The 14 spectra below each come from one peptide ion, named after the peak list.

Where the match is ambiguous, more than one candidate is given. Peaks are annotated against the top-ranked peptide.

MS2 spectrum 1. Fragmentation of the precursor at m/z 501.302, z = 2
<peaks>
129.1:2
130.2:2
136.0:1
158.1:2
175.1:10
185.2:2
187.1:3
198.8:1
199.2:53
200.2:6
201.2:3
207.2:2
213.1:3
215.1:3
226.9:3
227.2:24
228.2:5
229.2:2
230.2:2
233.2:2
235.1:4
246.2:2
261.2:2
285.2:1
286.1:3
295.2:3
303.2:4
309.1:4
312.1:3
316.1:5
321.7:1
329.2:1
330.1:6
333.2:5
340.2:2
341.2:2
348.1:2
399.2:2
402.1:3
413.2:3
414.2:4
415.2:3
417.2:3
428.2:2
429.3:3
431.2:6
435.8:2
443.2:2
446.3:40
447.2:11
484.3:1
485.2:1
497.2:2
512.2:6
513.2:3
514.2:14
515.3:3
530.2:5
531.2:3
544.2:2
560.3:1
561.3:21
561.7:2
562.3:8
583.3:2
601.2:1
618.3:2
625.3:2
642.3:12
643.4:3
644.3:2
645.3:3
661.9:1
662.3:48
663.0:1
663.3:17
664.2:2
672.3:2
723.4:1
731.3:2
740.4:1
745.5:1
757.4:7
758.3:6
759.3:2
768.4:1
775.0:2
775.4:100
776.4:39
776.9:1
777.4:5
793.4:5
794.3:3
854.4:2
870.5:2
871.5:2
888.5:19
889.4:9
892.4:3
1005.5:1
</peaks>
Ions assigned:
mz,ion
158.1,y1-NH3+
175.1,y1+
199.2,a2+
227.2,b2+
246.2,y2+
316.1,y3-NH3+
333.2,y3+
340.2,b3+
429.3,y4-NH3+
446.3,y4+
447.2,y4+ M+1
561.3,y5+
645.3,y6-NH3+
662.3,y6+
757.4,y7-H2O+
775.4,y7+
776.4,y7+ M+1
888.5,y8+
889.4,y8+ M+1
Interpretation: ILLTDLSAR
Certainty: firm, 99%
Other possibilities: none in contention
Chemical formula: C44H80N12O14
Theoretical neutral mass: 1000.5917 Da
Taxon: Trichodesmium erythraeum

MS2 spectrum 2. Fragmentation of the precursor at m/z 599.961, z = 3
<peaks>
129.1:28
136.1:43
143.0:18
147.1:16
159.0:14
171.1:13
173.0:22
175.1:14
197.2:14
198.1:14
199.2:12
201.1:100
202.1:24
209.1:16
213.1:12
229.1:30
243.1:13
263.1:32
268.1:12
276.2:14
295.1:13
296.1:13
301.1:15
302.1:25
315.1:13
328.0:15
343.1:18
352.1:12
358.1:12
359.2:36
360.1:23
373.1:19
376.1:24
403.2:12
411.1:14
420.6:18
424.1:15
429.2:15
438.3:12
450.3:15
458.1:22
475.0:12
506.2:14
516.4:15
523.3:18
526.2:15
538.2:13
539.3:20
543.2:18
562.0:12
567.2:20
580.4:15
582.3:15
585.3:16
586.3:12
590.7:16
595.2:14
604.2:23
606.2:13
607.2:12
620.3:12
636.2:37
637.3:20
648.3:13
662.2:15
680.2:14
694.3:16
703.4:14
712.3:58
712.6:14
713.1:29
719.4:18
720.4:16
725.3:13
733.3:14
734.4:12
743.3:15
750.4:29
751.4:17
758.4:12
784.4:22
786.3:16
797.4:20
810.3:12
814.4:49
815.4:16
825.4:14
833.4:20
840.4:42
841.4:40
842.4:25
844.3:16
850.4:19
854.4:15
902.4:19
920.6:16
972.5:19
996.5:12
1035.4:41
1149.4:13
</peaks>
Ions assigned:
mz,ion
136.1,Y immonium
143.0,a2+
147.1,y1+
171.1,b2+
343.1,b4+
585.3,y4+ or b6+
Interpretation: VAGDELNDAVTQYM[Oxidation]KK
Certainty: good, 90%
Other possibilities: none in contention
Chemical formula: C76H124N20O28S
Theoretical neutral mass: 1796.8615 Da
Taxon: Trichodesmium erythraeum

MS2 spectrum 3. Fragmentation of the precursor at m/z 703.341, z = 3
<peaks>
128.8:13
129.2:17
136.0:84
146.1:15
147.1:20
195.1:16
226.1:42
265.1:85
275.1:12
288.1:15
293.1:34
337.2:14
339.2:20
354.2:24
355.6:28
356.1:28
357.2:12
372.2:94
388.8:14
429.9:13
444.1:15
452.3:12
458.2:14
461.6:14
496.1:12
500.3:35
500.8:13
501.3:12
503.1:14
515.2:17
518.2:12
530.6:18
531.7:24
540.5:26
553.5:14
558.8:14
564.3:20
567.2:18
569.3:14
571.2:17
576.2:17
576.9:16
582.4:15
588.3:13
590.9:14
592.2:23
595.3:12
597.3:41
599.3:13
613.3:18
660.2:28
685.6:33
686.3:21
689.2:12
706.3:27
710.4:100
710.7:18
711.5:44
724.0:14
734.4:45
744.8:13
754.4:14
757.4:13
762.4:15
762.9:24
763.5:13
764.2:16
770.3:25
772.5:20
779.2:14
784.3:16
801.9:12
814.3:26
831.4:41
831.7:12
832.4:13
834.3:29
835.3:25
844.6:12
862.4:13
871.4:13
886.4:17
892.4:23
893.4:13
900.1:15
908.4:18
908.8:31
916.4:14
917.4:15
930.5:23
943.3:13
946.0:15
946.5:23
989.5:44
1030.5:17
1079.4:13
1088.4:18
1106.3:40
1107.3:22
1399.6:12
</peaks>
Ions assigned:
mz,ion
136.0,Y immonium
147.1,y1+
265.1,a2+
275.1,y2+
293.1,b2+
354.2,y3-H2O+
372.2,y3+
500.3,y4+
515.2,y9++
540.5,b9++
567.2,b4-H2O+
613.3,y5+
710.4,y6+
734.4,y13++
762.4,y14++
779.2,b6+
908.8,y16++
917.4,b16++
1079.4,b9+
Interpretation: YEYEGHGKDDGFPIKPQK
Certainty: firm, 99%
Other possibilities: none in contention
Chemical formula: C96H138N24O30
Theoretical neutral mass: 2107.0011 Da
Taxon: Trichodesmium erythraeum

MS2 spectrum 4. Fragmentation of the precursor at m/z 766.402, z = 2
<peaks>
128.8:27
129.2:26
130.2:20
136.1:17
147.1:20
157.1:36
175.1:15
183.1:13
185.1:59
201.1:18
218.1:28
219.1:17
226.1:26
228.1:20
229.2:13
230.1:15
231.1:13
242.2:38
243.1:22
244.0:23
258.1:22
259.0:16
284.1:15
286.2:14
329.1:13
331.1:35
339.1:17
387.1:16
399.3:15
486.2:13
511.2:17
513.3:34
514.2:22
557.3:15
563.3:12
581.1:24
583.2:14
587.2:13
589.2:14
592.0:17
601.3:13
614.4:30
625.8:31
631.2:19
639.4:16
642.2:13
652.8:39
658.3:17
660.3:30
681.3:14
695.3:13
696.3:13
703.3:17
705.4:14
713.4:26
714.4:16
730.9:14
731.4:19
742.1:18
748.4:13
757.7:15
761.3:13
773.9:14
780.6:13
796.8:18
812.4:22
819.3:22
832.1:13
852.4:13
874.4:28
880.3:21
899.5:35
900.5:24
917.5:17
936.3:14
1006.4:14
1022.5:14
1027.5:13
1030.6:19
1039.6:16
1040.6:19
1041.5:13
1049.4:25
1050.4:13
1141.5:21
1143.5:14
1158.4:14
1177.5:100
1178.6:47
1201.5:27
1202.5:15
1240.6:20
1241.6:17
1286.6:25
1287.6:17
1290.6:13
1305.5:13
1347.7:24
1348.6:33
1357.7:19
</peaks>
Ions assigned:
mz,ion
157.1,y1-H2O+
175.1,y1+
226.1,b2-H2O+
244.0,b2+
286.2,y2-NH3+
399.3,y3-NH3+
513.3,y4+
614.4,y5+
713.4,y6+
714.4,y6+ M+1
819.3,b6+
899.5,y7+
900.5,y7+ M+1
1027.5,y8+
1141.5,y9+
1357.7,b11+
Interpretation: NEFNQWVTPLKR
Certainty: good, 90%
Other possibilities: none in contention
Chemical formula: C70H106N20O19
Theoretical neutral mass: 1530.7943 Da
Taxon: Trichodesmium erythraeum

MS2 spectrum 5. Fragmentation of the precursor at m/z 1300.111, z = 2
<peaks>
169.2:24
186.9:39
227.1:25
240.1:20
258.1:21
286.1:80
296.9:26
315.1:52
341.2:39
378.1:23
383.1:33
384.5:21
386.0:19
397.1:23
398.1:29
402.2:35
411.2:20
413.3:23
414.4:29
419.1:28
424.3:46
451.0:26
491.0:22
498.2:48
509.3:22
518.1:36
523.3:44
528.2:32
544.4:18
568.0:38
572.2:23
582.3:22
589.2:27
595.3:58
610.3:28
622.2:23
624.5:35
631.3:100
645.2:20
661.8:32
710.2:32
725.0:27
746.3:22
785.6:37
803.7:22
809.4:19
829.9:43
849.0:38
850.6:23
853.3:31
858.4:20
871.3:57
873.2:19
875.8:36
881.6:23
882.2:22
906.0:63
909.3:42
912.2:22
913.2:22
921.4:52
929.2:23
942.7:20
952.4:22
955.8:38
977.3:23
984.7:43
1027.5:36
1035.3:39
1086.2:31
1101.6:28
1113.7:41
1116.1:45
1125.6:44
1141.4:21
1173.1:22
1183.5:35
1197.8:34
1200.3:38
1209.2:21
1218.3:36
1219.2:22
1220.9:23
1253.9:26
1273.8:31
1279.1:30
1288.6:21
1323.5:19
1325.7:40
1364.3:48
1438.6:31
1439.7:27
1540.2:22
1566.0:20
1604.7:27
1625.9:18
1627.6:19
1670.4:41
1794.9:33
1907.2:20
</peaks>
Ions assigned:
mz,ion
258.1,y2-H2O+
315.1,b4+
386.0,a5+
414.4,b5+
509.3,b6-H2O+
518.1,y4+
622.2,b7-H2O+
631.3,y5+
746.3,y6+
909.3,y7+
1323.5,y12+
1438.6,y13+
1439.7,y13+ M+1
Interpretation: GAGEVLLTSM[Oxidation]DADGTQAGYDLELTR
Certainty: good, 90%
Other possibilities: none in contention
Chemical formula: C108H175N29O43S
Theoretical neutral mass: 2598.2119 Da
Taxon: Trichodesmium erythraeum

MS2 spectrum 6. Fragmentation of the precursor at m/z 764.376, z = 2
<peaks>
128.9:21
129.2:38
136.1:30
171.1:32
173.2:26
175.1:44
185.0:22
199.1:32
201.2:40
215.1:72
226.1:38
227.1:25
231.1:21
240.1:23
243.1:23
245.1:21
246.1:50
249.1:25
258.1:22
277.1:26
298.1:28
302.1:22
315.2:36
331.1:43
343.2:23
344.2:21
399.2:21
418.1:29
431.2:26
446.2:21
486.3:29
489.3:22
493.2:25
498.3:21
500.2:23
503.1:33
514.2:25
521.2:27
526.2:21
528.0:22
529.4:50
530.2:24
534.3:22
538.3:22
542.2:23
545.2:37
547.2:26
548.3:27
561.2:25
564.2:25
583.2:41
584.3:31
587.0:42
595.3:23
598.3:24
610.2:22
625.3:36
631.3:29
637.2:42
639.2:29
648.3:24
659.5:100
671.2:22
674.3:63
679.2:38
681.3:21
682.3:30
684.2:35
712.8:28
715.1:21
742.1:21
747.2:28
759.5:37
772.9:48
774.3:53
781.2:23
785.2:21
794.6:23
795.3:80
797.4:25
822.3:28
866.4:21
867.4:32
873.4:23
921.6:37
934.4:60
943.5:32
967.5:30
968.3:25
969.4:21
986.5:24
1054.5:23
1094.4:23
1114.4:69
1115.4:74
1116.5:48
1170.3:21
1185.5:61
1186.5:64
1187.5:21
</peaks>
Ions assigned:
mz,ion
175.1,y1+
226.1,b3-H2O+
343.2,b4+
418.1,y3+
547.2,y4+
561.2,b6+
631.3,y5-NH3+
648.3,y5+
795.3,y6+
866.4,y7+
967.5,y8+
1114.4,y9+
1185.5,y10+
Interpretation: GSVVAFTAFTEENR
Certainty: firm, 99%
Other possibilities: none in contention
Chemical formula: C67H102N18O23
Theoretical neutral mass: 1526.7365 Da
Taxon: Trichodesmium erythraeum

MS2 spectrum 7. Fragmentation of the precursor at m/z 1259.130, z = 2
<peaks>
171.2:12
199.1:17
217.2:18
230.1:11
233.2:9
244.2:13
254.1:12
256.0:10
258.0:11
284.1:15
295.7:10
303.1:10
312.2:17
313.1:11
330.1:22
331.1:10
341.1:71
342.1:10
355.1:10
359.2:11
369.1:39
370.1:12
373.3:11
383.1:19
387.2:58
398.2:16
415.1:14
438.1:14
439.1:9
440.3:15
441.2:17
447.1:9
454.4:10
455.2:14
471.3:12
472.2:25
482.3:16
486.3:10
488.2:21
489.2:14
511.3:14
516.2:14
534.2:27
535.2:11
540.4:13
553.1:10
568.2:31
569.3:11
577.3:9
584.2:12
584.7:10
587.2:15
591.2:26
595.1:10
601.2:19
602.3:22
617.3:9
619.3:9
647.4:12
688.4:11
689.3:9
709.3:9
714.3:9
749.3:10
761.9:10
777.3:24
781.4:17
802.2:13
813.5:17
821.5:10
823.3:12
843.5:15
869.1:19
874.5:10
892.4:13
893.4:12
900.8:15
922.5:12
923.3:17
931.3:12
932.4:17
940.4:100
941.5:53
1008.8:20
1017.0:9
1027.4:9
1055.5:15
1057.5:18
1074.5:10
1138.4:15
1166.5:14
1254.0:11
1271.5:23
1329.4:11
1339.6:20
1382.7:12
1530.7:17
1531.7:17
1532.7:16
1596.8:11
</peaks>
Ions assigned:
mz,ion
171.2,b2+
230.1,a3+
258.0,b3+
359.2,a4+
369.1,b4-H2O+
370.1,b4-H2O+ M+1
373.3,y3+
387.2,b4+
472.2,a5+
482.3,b5-H2O+
486.3,y4+
619.3,a6+
647.4,b6+
843.5,y7+
922.5,y8-H2O+
940.4,y8+
941.5,y8+ M+1
1055.5,y9+
1530.7,y13+
1531.7,y13+ M+1
Interpretation: GISEIFPDQPYSQDPNENLILK
Certainty: good, 90%
Other possibilities: none in contention
Chemical formula: C113H173N27O38
Theoretical neutral mass: 2516.2435 Da
Taxon: Trichodesmium erythraeum

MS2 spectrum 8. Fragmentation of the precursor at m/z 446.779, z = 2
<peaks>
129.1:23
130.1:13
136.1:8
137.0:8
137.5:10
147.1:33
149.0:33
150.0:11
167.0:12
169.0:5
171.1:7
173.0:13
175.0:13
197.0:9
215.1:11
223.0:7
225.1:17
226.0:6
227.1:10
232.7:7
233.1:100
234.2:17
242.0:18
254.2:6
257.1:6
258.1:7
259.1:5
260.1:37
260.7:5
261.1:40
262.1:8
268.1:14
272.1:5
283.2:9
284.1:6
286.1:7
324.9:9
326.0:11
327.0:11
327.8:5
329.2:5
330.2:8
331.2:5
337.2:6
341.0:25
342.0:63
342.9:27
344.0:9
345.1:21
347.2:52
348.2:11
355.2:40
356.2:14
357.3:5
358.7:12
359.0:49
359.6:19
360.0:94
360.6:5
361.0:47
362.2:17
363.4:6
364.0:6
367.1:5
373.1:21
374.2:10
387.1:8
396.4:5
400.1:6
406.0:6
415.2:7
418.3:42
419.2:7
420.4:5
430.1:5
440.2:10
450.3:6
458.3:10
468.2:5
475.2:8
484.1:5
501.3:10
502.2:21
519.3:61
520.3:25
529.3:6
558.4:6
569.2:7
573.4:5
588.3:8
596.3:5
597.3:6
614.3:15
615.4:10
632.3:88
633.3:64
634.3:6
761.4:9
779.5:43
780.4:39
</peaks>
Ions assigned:
mz,ion
129.1,y1-H2O+
147.1,y1+
233.1,a2+
260.1,y2+
261.1,b2+
329.2,y3-H2O+
330.2,y3-NH3+
347.2,y3+
374.2,b3+
400.1,y4-H2O+
418.3,y4+
419.2,y4+ M+1
475.2,b4+
519.3,y5+
520.3,y5+ M+1
614.3,y6-H2O+
632.3,y6+
779.5,y7+
Interpretation: IFLTASLK
Certainty: firm, 99%
Other possibilities: none in contention
Chemical formula: C43H73N9O11
Theoretical neutral mass: 891.5430 Da
Taxon: Trichodesmium erythraeum

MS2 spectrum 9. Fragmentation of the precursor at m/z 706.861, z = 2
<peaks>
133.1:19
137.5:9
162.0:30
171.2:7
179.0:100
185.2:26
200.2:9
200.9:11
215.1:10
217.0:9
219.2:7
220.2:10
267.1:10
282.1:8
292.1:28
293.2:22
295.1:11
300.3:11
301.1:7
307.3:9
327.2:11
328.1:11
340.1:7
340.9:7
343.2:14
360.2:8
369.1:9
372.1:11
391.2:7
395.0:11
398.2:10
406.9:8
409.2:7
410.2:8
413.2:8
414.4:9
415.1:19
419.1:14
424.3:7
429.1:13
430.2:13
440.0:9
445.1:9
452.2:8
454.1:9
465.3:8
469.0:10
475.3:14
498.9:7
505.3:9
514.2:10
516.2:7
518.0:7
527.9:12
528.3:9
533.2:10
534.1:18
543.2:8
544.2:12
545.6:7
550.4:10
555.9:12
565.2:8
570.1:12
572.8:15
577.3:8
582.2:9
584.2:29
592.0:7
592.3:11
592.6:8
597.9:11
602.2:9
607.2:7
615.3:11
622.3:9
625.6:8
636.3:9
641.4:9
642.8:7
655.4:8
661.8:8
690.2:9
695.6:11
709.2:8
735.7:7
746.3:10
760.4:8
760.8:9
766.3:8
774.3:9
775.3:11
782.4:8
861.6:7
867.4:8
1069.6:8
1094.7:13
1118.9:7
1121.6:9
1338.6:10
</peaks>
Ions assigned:
mz,ion
179.0,y1+
185.2,a2+
292.1,y2+
300.3,a3+
475.3,b4+
622.3,b5+
709.2,b6+
1121.6,b10+
Interpretation: VIDFFSLEGLLC[Carbamidomethyl]
Certainty: firm, 99%
Other possibilities: none in contention
Chemical formula: C66H101N13O19S
Theoretical neutral mass: 1411.7057 Da
Taxon: Trichodesmium erythraeum

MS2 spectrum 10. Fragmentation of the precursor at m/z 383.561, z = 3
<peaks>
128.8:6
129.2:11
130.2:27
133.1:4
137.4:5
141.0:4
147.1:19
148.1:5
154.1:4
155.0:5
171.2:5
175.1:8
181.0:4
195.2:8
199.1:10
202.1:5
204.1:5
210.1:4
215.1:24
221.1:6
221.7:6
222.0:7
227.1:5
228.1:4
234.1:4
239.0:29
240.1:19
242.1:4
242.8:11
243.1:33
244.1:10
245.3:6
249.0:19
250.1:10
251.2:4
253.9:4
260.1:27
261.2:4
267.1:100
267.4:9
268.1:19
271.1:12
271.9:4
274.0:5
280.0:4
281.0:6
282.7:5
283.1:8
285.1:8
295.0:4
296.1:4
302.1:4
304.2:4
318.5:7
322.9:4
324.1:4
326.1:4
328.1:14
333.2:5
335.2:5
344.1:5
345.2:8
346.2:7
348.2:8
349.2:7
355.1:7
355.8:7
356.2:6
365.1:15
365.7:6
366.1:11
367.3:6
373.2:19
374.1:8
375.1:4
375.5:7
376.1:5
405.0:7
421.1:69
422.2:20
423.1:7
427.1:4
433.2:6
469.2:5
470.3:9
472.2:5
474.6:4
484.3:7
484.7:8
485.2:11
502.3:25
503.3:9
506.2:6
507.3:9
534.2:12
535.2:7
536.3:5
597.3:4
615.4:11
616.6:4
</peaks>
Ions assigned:
mz,ion
147.1,y1+
239.0,a2+
243.1,y2-NH3+
249.0,b2-H2O+
260.1,y2+
267.1,b2+
373.2,y3+
421.1,b4+
422.2,b4+ M+1
485.2,y4-NH3+
502.3,y4+
503.3,y4+ M+1
534.2,b5+
615.4,y5+
616.6,y5+ M+1
Interpretation: HEPGILELLK
Certainty: firm, 99%
Other possibilities: none in contention
Chemical formula: C53H89N13O15
Theoretical neutral mass: 1147.6601 Da

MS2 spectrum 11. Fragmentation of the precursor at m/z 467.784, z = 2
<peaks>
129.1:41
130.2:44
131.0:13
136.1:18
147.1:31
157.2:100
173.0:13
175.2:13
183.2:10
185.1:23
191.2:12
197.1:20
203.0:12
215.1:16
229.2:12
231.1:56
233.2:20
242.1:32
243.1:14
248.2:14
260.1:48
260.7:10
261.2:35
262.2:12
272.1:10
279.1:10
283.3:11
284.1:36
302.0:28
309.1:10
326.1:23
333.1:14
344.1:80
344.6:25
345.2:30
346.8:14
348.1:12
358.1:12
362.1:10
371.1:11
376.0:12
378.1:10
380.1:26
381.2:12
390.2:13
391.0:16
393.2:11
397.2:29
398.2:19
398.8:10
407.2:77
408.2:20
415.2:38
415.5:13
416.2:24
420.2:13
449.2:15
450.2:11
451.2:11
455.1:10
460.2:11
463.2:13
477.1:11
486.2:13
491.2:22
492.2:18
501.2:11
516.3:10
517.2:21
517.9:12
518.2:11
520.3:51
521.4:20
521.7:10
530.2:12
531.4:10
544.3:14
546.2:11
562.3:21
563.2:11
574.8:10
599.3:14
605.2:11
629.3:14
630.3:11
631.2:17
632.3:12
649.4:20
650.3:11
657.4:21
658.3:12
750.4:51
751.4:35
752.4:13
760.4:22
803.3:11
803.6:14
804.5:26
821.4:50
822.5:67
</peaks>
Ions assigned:
mz,ion
129.1,y1-H2O+
147.1,y1+
157.2,a2+
185.1,b2+
242.1,y2-H2O+
260.1,y2+
390.2,y3-NH3+
407.2,y3+
408.2,y3+ M+1
415.2,b4+
520.3,y4+
521.4,y4+ M+1
649.4,y5+
650.3,y5+ M+1
657.4,b6-H2O+
658.3,b6-H2O+ M+1
750.4,y6+
804.5,y7-NH3+
821.4,y7+
Interpretation: IATELFLK
Certainty: firm, 99%
Other possibilities: none in contention
Chemical formula: C45H75N9O12
Theoretical neutral mass: 933.5535 Da
Taxon: Trichodesmium erythraeum

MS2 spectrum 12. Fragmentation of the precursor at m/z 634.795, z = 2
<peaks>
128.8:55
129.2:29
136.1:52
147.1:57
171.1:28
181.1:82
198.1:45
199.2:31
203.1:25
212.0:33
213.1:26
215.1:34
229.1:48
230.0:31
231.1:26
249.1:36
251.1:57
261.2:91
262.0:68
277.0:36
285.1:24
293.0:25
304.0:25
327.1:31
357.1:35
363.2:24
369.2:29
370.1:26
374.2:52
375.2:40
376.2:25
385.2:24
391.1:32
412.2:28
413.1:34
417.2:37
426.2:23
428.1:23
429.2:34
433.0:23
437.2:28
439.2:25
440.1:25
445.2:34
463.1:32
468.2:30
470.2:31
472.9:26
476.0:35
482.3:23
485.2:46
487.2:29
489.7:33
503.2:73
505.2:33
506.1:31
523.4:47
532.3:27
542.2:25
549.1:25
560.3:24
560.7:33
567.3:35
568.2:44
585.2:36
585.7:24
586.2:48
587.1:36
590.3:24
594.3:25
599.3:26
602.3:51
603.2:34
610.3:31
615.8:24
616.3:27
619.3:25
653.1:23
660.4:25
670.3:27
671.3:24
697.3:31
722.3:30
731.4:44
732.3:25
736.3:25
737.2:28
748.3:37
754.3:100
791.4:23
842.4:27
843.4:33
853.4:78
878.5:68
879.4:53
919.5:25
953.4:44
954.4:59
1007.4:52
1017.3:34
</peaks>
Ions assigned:
mz,ion
129.2,y1-H2O+
147.1,y1+
261.2,y2+
363.2,a3+
374.2,y3+
391.1,b3+
503.2,y4+
602.3,y5+
731.4,y6+
732.3,y6+ M+1
878.5,y7+
1007.4,y8+
Interpretation: NM[Oxidation]EFEVELNK
Certainty: firm, 99%
Other possibilities: none in contention
Chemical formula: C54H85N13O20S
Theoretical neutral mass: 1267.5755 Da
Taxon: Trichodesmium erythraeum

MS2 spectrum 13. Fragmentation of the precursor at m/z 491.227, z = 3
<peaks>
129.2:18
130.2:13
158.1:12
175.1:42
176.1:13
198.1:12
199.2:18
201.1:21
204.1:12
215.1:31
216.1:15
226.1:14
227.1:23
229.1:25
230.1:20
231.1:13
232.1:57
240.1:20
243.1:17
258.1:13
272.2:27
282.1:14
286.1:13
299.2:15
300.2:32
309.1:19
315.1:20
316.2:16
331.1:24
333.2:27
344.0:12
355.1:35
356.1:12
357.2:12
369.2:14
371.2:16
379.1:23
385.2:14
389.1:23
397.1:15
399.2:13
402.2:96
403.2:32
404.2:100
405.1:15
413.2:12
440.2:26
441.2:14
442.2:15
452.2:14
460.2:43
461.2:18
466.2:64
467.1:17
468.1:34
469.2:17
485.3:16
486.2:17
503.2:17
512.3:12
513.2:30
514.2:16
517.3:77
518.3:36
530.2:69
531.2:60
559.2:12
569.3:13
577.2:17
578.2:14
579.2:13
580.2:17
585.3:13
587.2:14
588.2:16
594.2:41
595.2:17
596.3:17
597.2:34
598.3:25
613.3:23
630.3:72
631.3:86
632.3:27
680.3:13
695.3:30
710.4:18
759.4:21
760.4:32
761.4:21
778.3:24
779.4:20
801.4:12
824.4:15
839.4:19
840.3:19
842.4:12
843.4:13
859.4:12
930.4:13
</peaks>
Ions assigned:
mz,ion
175.1,y1+
204.1,a2+
232.1,b2+
331.1,b3+
379.1,y3+
389.1,b7++
442.2,b4-H2O+
460.2,b4+
461.2,b4+ M+1
466.2,y4+
467.1,y4+ M+1
513.2,b5-H2O+
577.2,y5-NH3+
594.2,y5+
595.2,y5+ M+1
630.3,b6+
695.3,y6+
842.4,y7+
Interpretation: AC[Carbamidomethyl]VEAVFTQSGM[Oxidation]R
Certainty: firm, 99%
Other possibilities: none in contention
Chemical formula: C60H98N18O21S2
Theoretical neutral mass: 1470.6595 Da
Taxon: Trichodesmium erythraeum

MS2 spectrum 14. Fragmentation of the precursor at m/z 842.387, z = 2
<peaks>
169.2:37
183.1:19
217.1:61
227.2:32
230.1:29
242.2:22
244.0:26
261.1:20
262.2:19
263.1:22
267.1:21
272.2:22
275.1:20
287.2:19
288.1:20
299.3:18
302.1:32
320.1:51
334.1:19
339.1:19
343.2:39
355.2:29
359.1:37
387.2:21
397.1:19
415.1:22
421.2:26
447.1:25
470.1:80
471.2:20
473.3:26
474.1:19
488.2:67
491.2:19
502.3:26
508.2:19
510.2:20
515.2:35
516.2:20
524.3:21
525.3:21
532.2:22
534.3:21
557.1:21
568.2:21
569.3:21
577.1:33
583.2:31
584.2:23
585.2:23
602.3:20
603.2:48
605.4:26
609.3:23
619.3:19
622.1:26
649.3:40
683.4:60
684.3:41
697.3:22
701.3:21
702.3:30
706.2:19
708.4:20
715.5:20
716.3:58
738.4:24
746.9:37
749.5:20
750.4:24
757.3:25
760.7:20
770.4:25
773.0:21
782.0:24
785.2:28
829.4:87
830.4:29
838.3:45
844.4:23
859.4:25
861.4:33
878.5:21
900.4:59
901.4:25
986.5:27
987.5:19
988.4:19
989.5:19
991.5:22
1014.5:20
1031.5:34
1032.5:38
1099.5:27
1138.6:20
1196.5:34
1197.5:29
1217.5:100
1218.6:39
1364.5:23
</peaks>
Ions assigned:
mz,ion
272.2,y2+
302.1,b3-H2O+
320.1,b3+
359.1,y3+
415.1,y7++
488.2,y4+
524.3,b5+
603.2,y5+
609.3,y11++
716.3,y6+
829.4,y7+
830.4,y7+ M+1
900.4,y8+
901.4,y8+ M+1
1014.5,y9-NH3+
1031.5,y9+
1196.5,b11+
1197.5,b11+ M+1
1217.5,y11+
1218.6,y11+ M+1
1364.5,y12+
Interpretation: GDFFGEMAILDESPR
Certainty: firm, 99%
Other possibilities: none in contention
Chemical formula: C74H110N18O25S
Theoretical neutral mass: 1682.7610 Da
Taxon: Trichodesmium erythraeum

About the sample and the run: This sample is of Trichodesmium erythraeum IMS101 origin. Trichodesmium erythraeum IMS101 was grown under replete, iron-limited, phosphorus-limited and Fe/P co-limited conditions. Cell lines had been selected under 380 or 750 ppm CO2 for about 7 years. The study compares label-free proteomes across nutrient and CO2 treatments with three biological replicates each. Proteins extracted, embedded in polyacrylamide tube gel, reduced, alkylated, trypsin digested, peptides extracted; label-free LC-MS/MS on Orbitrap Fusion. Sample conditions: strain: IMS101. The proteins were cleaved with trypsin. MS used: Orbitrap Fusion. MS2 resolution: low (0.5 m/z tolerance).